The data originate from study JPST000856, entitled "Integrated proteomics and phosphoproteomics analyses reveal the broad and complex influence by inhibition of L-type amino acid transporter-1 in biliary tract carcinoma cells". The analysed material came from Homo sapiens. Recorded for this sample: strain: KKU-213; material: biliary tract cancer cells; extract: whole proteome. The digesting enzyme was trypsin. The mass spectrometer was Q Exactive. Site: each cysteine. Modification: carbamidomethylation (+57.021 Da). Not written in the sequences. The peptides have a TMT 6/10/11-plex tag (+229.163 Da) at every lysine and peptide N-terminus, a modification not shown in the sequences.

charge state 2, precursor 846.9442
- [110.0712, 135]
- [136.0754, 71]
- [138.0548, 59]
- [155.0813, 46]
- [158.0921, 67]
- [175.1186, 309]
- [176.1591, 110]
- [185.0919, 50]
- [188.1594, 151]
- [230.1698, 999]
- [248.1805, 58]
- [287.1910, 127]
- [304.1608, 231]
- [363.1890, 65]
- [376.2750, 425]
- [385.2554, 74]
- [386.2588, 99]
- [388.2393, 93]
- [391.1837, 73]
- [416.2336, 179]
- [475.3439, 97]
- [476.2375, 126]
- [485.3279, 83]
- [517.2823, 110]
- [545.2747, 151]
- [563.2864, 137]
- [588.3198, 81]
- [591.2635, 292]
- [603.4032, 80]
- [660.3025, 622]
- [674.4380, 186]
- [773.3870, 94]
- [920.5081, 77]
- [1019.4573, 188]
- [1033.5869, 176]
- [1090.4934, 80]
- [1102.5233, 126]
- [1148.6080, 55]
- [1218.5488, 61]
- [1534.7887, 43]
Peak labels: y(1) (376.2750), y(2) (475.3439), y(3) (603.4032), y(4) (674.4380), y(6) (920.5081), y(7) (1033.5869), y(8) (1148.6080), b(1) (287.1910), b(2) (416.2336), b(3) (545.2747), b(4) (660.3025), b(5) (773.3870), b(7) (1019.4573), b(8) (1090.4934), b(9) (1218.5488), a(2) (388.2393), a(3) (517.2823), cleaved tag (230.1698)
Hits:
* GEEN(deam)LMDAQVK: firm, 99%
Precursor mass error: -4.0 ppm; Share of listed intensity explained: 60%; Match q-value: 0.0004; Protein match: T-complex protein 1 subunit theta (CCT8, P50990); Protein positions: 271-281; Species: Homo sapiens; Order not fixed by the main ion series: M6-D7